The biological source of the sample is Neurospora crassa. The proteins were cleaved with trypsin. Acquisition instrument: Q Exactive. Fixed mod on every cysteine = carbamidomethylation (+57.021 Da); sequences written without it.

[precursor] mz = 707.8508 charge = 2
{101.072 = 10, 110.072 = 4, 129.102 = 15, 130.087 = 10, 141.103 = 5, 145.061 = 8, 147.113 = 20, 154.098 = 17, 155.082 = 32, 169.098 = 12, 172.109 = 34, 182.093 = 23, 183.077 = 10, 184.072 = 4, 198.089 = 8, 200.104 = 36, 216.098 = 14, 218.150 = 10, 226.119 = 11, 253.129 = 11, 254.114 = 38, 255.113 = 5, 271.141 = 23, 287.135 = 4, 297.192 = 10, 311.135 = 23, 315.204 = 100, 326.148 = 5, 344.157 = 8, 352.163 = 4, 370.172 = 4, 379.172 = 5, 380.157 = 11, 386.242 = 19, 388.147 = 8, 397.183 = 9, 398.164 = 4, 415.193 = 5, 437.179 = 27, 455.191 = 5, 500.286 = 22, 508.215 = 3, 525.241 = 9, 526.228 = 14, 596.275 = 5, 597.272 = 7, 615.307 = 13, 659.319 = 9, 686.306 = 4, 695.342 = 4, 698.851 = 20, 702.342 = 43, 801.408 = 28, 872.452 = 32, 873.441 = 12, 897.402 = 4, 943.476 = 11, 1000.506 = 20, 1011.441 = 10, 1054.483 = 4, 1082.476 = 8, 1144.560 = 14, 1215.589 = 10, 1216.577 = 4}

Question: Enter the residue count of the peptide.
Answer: 16 residues long.

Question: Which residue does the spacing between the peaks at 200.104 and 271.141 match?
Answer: The spacing comes out at 71.037. That corresponds to alanine (A), residue mass 71.037.

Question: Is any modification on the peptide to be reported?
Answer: No, none.

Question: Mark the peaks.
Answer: 101.07: a1, 129.10: y1-H2O, 130.09: y1-NH3, 141.10: internal AP-CO, 145.06: internal GS, 147.11: y1, 169.10: internal AP, 172.11: a2, 182.09: b2-H2O, 183.08: b2-NH3, 198.09: internal AGS-H2O, 200.10: b2, 216.10: internal AGS, 218.15: y2, 253.13: b3-H2O, 254.11: b3-NH3, 271.14: b3, 287.14: internal AAGS, 297.19: y3-H2O, 311.14: b4-NH3, 315.20: y3, 386.24: y4, 388.15: internal SDNA, 397.18: b5-H2O, 398.16: b5-NH3, 415.19: b5, 455.19: b6-NH3, 500.29: y5, 525.24: b7-H2O, 526.23: b7-NH3, 596.28: b8-H2O, 597.27: b8-NH3, 615.31: y6, 695.34: b9-H2O, 698.85: p-H2O^2, 702.34: y7, 801.41: y8, 872.45: y9, 897.40: b11-H2O, 943.48: y10, 1000.51: y11, 1011.44: b12-H2O, 1082.48: b13-H2O, 1144.56: y13, 1215.59: y14

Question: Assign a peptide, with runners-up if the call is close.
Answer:
#1 QAAGSGAAVSDNAPAK - 99%

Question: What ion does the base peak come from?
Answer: m/z 315.204 is due to y3, that is, the last 3 residues (PAK), charge 1+.

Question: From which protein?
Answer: DUF1687-domain-containing protein (NCU02595, Q7SG25), residues 33 to 48.

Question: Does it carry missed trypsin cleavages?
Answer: The peptide contains none.

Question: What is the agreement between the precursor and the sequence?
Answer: The error is +1.6 ppm, given a calculated m/z of 707.8497.